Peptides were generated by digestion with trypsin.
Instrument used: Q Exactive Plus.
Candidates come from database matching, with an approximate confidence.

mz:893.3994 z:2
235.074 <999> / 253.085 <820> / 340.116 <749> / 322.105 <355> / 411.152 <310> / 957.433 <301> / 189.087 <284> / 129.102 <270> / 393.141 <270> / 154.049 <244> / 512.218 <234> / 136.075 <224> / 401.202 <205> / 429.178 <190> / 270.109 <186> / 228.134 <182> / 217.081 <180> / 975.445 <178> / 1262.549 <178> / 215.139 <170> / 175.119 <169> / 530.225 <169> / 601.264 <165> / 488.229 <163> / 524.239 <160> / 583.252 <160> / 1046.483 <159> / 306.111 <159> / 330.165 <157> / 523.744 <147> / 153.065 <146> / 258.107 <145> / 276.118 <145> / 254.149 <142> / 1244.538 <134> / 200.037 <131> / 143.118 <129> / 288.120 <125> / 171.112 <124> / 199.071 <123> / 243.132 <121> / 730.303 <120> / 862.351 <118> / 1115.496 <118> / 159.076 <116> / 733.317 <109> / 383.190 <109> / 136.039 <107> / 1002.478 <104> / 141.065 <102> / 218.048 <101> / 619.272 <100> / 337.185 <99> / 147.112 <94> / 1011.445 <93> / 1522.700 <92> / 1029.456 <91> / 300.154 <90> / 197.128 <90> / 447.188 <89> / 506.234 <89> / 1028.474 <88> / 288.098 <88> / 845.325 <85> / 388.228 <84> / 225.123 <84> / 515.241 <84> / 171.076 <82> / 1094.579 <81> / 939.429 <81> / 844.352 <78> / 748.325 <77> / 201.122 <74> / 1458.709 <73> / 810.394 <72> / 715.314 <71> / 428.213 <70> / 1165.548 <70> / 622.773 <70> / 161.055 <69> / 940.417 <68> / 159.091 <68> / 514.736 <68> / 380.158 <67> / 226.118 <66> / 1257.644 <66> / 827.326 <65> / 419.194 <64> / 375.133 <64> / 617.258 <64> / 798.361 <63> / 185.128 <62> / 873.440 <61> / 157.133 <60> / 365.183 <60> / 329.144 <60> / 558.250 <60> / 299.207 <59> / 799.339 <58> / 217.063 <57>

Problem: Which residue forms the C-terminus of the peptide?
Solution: S, serine.

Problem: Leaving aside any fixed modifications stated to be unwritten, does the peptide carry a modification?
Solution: Yes, the peptide carries oxidation on M4 and oxidation on M16.

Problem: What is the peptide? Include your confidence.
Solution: ELGM(ox)TAENLASEIASM(ox)S
Match probability: 0.99

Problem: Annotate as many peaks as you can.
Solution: int(AS-H2O) = 141.07, int(LG-CO) = 143.12, int(LA-CO) = 157.13, int(AS) = 159.08, int(LG) = 171.11, int(LA) = 185.13, y2-CH4SO = 189.09, int(SE-H2O) = 199.07, a2 = 215.14, int(SE) = 217.08, b2-H2O = 225.12, int(NL) = 228.13, y2-H2O = 235.07, b2 = 243.13, y2 = 253.09, int(ASE-H2O) = 270.11, y3-CH4SO = 276.12, int(GM(ox)T-H2O) = 288.10, int(ASE) = 288.12, b3 = 300.15, int(GM(ox)T) = 306.11, y3-H2O = 322.11, int(SEI) = 330.17, y3 = 340.12, b4-CH4SO = 383.19, y4-H2O = 393.14, int(LASE) = 401.20, y4 = 411.15, a4 = 419.19, int(AENL) = 428.21, b4-H2O = 429.18, b4 = 447.19, y5-H2O = 506.23, y5 = 524.24, b5-H2O = 530.23, b6-H2O = 601.26, b6 = 619.27, b7-H2O = 730.30, b7 = 748.33, b8-CH4SO = 798.36, b8-H2O = 844.35, b8-NH3 = 845.33, b8 = 862.35, b9-H2O = 957.43, b9 = 975.45, b10-H2O = 1028.47, b10-NH3 = 1029.46, b10 = 1046.48, b11-H2O = 1115.50, b12-H2O = 1244.54, b12 = 1262.55

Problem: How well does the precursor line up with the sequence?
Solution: m/z calculated: 893.3977. Resulting error: +1.9 ppm.